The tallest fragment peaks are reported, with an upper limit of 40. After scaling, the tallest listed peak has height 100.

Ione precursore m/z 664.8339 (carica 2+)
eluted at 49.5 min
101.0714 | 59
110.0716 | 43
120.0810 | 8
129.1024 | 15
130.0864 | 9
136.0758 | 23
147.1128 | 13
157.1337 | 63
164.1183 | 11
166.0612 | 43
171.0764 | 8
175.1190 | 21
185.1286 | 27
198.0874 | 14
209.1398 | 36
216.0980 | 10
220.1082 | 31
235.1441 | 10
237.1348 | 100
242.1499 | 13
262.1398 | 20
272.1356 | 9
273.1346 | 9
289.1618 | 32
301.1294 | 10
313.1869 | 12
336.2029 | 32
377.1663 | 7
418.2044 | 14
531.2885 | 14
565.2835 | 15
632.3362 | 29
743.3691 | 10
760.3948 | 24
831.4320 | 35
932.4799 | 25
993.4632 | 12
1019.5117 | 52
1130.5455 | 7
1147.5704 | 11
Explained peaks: 147.1128 = y1 +K, 262.1398 = y2 +D, 377.1663 = y3 +D, 993.4632 = y8, 237.1348 = b2 +VH, 336.2029 = b3 +V, 129.1024 = y1-18, 130.0864 = y1-17, 209.1398 = a2, 101.0714 = imm Q, 110.0716 = imm H, 120.0810 = imm F
Rank 1: VHVLQNNFDDK (near certain)
Chemical formula: C58H89N17O19 | Calculated monoisotopic mass: 1327.6521 Da | Backbone bonds with an ion: 5 of 10 | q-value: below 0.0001

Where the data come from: The sample analysed here came from Staphylococcus aureus. Experimental condition: strain: SA191REV (sequence type 239); material: cells; medium: LB. The digesting enzyme was trypsin. MS instrument: Q Exactive HF.